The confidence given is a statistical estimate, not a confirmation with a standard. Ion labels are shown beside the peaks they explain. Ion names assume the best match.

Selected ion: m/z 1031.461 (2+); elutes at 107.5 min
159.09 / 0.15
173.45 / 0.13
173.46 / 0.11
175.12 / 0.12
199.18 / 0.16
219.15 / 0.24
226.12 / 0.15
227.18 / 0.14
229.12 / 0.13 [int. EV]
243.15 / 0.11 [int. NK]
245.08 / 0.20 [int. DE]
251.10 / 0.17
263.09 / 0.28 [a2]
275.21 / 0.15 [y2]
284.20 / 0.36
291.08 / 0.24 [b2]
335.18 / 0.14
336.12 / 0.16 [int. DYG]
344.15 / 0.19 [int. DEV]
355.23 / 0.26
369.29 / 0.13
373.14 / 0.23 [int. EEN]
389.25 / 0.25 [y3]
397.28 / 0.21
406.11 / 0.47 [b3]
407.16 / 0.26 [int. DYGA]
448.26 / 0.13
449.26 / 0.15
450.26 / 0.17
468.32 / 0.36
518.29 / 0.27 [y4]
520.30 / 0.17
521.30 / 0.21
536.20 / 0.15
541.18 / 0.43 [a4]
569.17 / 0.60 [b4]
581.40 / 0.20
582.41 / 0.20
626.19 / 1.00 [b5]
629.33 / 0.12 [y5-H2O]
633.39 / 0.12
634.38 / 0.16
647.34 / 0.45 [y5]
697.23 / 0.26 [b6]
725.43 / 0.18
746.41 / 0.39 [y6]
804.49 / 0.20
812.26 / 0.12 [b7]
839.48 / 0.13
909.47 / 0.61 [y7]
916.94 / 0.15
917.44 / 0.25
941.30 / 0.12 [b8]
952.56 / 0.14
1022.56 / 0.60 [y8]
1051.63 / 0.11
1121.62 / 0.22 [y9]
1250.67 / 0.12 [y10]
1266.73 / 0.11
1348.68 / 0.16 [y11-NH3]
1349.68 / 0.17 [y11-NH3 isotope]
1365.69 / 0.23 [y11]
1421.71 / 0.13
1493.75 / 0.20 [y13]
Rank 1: C[+39.9949]FDYGADEVLYVEENKK
Match confidence: moderate
Precursor neutral mass: 2060.907 Da

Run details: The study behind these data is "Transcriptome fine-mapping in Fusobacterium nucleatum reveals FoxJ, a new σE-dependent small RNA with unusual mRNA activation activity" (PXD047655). Origin (species): Fusobacterium nucleatum subsp. nucleatum ATCC 23726. Recorded for this sample: strain: ATCC 23726; material: cells; genome: NZ_CP028109.1. The protease here was trypsin. Peptides were fragmented with HCD and the spectra were recorded on Orbitrap Fusion.